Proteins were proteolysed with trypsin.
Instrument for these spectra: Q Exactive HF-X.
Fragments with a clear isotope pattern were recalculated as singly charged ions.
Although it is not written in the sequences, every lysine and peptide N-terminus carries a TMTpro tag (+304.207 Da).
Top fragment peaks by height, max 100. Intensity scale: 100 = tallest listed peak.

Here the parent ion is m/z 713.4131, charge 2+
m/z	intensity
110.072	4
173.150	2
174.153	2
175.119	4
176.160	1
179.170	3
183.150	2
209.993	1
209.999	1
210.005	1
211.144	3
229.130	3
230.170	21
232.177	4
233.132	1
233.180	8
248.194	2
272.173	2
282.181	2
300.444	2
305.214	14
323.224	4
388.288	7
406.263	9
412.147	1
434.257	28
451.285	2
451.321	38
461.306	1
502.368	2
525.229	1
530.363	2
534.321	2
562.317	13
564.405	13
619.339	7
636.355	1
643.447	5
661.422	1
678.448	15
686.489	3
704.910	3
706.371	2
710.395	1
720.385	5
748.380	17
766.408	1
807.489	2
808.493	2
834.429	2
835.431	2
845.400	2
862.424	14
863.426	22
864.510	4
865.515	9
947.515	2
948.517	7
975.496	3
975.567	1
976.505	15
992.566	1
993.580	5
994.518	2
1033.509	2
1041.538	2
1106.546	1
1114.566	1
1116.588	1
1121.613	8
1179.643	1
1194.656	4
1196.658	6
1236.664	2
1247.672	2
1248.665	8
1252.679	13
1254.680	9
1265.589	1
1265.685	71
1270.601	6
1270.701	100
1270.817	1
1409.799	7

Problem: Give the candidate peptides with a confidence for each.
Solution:
1) EQGENIK [almost certain, 99%]

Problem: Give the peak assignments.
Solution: {"cleaved tag": 305.214, "a1": 406.263, "b1": 434.257, "y1": 451.321, "a2": 534.321, "b2": 562.317, "y2": 564.405, "b3": 619.339, "y3-17": 661.422, "y3": 678.448, "a4": 720.385, "b4": 748.380, "y4": 807.489, "a5": 834.429, "b5-17": 845.400, "b5": 862.424, "y5": 864.510, "y6": 992.566}

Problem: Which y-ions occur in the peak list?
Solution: y1, y2, y3, y4, y5 and y6.

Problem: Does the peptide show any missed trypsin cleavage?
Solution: Missed sites: 0.

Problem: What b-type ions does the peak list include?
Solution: b1, b2, b3, b4 and b5.

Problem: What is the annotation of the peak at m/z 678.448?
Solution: The signal at m/z 678.448 corresponds to y3, namely the last 3 residues (NIK), charge 1+.